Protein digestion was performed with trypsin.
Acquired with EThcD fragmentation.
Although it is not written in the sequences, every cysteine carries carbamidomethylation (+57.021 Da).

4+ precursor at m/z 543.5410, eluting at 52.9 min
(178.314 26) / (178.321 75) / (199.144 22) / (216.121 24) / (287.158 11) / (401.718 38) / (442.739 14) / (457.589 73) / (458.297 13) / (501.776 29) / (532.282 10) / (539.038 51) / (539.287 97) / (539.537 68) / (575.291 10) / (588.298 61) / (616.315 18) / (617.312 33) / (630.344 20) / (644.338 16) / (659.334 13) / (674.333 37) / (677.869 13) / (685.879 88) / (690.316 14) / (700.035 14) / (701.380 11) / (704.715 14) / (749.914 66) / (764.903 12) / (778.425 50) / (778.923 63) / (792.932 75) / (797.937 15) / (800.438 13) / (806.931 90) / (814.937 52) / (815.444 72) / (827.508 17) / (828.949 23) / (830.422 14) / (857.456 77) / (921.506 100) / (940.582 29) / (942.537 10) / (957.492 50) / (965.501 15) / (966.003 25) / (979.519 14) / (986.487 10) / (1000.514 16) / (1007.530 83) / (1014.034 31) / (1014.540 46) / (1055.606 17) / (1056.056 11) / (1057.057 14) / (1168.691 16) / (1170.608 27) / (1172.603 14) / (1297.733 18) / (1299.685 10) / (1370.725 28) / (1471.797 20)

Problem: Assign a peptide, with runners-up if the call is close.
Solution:
  QLAEENGINLASIKGTGKDGR (confidence 0.99)

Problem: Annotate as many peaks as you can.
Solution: c18 2+ 921.51, prec-NH3 4+ 539.29, c20 2+ 1007.53, c17 2+ 857.46, z16 2+ 792.93, prec-NH3 4+ 13C 539.54, c14 2+ 749.91, c15 2+ 13C 778.92, c5 588.30, prec-H2O 4+ 539.04, z19 2+ 957.49, c15 2+ 778.43, z20 2+ 13C 1014.54, z8 2+ 401.72, z7 674.33, z6 617.31, z20 2+ 1014.03, z10 2+ 501.78, c13 1370.73, c11 1170.61, y19 2+ 13C 966.00, z2 216.12, c16 2+ 828.95, y19 2+ 965.50, y8-H2O 800.44, c9 986.49, y5 532.28

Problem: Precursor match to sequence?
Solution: Expected m/z 543.5408; deviation +0.3 ppm.

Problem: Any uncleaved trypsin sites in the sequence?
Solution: The sequence shows 2: after K14 and K18.